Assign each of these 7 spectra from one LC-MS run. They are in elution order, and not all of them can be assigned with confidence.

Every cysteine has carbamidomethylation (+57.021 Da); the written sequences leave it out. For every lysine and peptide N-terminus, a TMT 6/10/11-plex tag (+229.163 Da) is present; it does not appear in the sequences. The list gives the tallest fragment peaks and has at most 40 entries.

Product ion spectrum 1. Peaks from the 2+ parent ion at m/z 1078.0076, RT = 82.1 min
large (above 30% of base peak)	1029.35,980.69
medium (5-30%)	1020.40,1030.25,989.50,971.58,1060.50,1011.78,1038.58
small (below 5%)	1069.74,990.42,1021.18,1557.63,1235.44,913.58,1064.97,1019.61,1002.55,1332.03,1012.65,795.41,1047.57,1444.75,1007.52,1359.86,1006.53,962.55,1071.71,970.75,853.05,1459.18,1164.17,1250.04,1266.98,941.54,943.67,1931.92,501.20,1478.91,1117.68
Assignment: TST(ph)PVRSPGGS(ph)TMMK 30%; TST(ph)PVRSPGGST(ph)MMK 20%; TS(ph)TPVRSPGGS(ph)TMMK 10%; TS(ph)TPVRSPGGST(ph)MMK 10%
These differ only in where the modification sits.
What each peak is, taking the likeliest candidate: 501.20 (b3-H3PO4), 795.41 (b5), 1002.55 (y7-H2O), 1019.61 (y8-H3PO4), 1020.40 (y7), 1029.35 (prec-H3PO4^2), 1038.58 (b7)

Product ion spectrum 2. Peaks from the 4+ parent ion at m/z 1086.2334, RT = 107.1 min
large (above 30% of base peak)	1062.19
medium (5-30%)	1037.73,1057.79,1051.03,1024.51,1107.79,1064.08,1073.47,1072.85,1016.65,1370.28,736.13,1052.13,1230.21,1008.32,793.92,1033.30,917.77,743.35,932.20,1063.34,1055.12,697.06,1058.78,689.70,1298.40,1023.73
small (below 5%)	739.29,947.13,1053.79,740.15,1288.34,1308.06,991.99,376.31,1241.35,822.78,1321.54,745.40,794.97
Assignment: ETTQPETCDGHGCETVS(ph)PSNSATPVSLGVQS(ph)PEHK 35%; ETTQPETCDGHGCETVSPSNSAT(ph)PVSLGVQS(ph)PEHK 10%; ETTQPETCDGHGCETVS(ph)PSNSATPVS(ph)LGVQSPEHK 10%; ETTQPETCDGHGCET(ph)VSPSNSATPVSLGVQS(ph)PEHK 5%
These differ only in where the modification sits.
What each peak is, taking the likeliest candidate: 376.31 (y1), 739.29 (y4), 743.35 (b11^2), 793.92 (y12^2), 1051.03 (b17-H3PO4^2), 1062.19 (prec-H3PO4^4), 1072.85 (y18^2)

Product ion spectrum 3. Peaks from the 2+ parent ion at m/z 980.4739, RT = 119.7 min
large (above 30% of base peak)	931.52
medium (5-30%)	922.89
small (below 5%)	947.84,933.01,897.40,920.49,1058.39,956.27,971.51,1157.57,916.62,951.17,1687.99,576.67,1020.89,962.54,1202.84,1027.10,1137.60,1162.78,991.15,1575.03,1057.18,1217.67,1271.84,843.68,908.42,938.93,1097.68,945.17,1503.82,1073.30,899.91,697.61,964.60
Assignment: EQLMNSSLGS(ph)GTASLR 25%; EQLMNSSLGSGTAS(ph)LR 20%; EQLMNSS(ph)LGSGTASLR 15%; EQLMNS(ph)SLGSGTASLR 15%
These differ only in where the modification sits.
What each peak is, taking the likeliest candidate: 931.52 (prec-H3PO4^2), 971.51 (prec-H2O^2), 1503.82 (y15-H3PO4), 1687.99 (b15-H3PO4)

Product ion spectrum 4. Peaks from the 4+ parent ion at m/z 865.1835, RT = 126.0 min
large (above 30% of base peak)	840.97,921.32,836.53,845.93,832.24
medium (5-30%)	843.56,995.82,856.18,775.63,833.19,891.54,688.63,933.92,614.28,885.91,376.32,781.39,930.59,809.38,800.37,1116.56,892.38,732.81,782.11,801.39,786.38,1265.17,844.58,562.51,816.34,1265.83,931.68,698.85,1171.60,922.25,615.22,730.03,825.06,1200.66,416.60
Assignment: VEAHPENNRPIIQIPSSTEGEGSGS(ph)WK 75%; VEAHPENNRPIIQIPSSTEGEGS(ph)GSWK 15%
These differ only in where the modification sits.
What each peak is, taking the likeliest candidate: 376.32 (y1), 416.60 (y6-H3PO4^2), 562.51 (y2), 786.38 (y4), 809.38 (y13^2), 840.97 (prec-H3PO4^4), 921.32 (b14^2), 930.59 (y6), 931.68 (y6 iso1), 1116.56 (y8), 1171.60 (b19^2)

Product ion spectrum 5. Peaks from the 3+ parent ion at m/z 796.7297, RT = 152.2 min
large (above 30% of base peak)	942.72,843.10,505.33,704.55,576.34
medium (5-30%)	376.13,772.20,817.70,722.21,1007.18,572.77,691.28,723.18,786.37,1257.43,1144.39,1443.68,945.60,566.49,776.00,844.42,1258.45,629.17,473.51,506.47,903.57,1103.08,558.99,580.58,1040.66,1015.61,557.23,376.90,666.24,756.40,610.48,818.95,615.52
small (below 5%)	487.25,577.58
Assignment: QYTS(ph)PEEIDAQLQAEK 50%; QY(ph)TSPEEIDAQLQAEK 30%; QYT(ph)SPEEIDAQLQAEK 15%
These differ only in where the modification sits.
What each peak is, taking the likeliest candidate: 376.13 (y1), 473.51 (y6^2), 487.25 (y2-H2O), 505.33 (y2), 506.47 (y2 iso1), 557.23 (y8-H2O^2), 566.49 (y8^2), 572.77 (b7^2), 576.34 (y3), 580.58 (b8-H3PO4^2), 629.17 (b8^2), 691.28 (b4-H3PO4), 704.55 (y4), 722.21 (b10^2), 772.20 (b4-NH3), 786.37 (b11^2), 817.70 (y5), 843.10 (b12^2), 942.72 (b14^2), 945.60 (y6), 1007.18 (b15^2 or y15-H2O^2), 1015.61 (b6), 1144.39 (b7), 1257.43 (b8), 1258.45 (b8 iso1), 1443.68 (b10)

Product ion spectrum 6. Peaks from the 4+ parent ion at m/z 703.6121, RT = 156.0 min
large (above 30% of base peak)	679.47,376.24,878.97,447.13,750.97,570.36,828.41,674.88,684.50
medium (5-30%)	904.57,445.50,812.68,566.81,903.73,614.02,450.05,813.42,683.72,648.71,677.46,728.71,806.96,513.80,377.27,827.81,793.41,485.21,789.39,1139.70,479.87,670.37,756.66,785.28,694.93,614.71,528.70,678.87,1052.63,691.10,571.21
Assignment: QVQEAIAGISSAAQATS(ph)PTDEAK 70%; QVQEAIAGISSAAQATSPT(ph)DEAK 15%
These differ only in where the modification sits.
What each peak is, taking the likeliest candidate: 376.24 (y1), 377.27 (y1 iso1), 445.50 (y6^2), 447.13 (y2), 479.87 (y7-H3PO4^2), 528.70 (y7^2), 570.36 (b9^2), 678.87 (y10^2), 679.47 (prec-H3PO4^4), 728.71 (b13^2), 793.41 (y13^2), 828.41 (b15^2), 878.97 (b16^2), 1139.70 (b9)

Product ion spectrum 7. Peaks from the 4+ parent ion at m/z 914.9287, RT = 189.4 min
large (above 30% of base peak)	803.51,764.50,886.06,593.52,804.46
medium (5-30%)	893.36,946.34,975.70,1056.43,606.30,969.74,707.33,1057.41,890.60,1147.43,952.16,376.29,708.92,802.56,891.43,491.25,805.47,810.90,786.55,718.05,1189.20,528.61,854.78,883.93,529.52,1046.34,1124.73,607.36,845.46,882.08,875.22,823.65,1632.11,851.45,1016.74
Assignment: YTVPLPS(ph)PVQDSENLSGESGSFYEGTDDK 65%; YTVPLPSPVQDSENLSGES(ph)GSFYEGTDDK 5%; YTVPLPSPVQDS(ph)ENLSGESGSFYEGTDDK 5%; YTVPLPSPVQDSENLSGESGS(ph)FYEGTDDK 5%
These differ only in where the modification sits.
What each peak is, taking the likeliest candidate: 376.29 (y1), 491.25 (y2), 593.52 (b3), 606.30 (y3), 607.36 (y3 iso1), 707.33 (y4), 718.05 (y11^2), 764.50 (y5), 803.51 (b5), 804.46 (b5 iso1), 810.90 (y13^2), 845.46 (y14-H2O^2), 854.78 (y14^2), 890.60 (prec-H3PO4^4), 893.36 (y6), 975.70 (b15^2), 1056.43 (y7), 1057.41 (y7 iso1), 1632.11 (b28-H2O^2)

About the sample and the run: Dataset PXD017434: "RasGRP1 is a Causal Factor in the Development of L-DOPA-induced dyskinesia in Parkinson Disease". Taxonomy: Mus musculus. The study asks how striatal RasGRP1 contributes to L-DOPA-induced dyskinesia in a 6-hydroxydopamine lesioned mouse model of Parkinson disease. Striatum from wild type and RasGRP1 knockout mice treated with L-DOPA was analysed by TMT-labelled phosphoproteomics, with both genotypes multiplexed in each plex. Striatum lysed in RIPA, acetone precipitated, reduced/alkylated, trypsin digested, TMT labelled and pooled; phosphopeptides enriched with Fe-NTA; nanoLC on PepMap C18 (240 min gradient), Orbitrap Fusion SPS-MS3. Sample conditions: material: striatum; treatment: L-DOPA; extract: phosphopeptide enrichment (Fe-NTA). For digestion, trypsin was used. The mass spectrometer used was Orbitrap Fusion, with CID as the fragmentation method. Fragments were measured at unit resolution, so match them within 0.5 m/z.